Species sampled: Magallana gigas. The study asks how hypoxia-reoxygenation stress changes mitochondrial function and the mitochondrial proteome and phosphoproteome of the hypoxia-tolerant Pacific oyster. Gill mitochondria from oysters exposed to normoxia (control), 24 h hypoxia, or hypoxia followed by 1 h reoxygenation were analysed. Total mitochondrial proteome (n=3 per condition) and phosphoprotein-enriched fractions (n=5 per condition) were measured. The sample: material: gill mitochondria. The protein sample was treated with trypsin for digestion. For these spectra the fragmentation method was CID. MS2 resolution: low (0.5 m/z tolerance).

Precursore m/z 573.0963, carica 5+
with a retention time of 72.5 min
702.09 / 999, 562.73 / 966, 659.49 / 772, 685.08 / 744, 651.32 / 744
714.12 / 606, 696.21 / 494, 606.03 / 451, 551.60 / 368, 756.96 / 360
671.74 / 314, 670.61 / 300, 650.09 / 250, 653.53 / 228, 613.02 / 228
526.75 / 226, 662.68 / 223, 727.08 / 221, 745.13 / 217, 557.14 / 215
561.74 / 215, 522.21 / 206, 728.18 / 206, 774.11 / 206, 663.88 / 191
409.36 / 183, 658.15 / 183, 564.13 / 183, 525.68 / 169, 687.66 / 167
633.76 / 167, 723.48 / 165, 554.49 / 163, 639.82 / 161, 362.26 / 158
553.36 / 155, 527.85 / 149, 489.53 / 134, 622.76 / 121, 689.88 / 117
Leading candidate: SKYSQESTDLAAQLEDAEHRIGALTK, probability 80%; alternatively other, probability 20%
Precursor neutral mass: 2860.445 Da
Ions assigned:
ion	m/z
y13^2+	727.08
y15^3+	551.60
y18^3+	651.32
y19^3+	685.08
y21^3+	756.96
b6	723.48
b19^3+	702.09
b6^2+ or b3-17	362.26
b11^2+ or y11^2+	606.03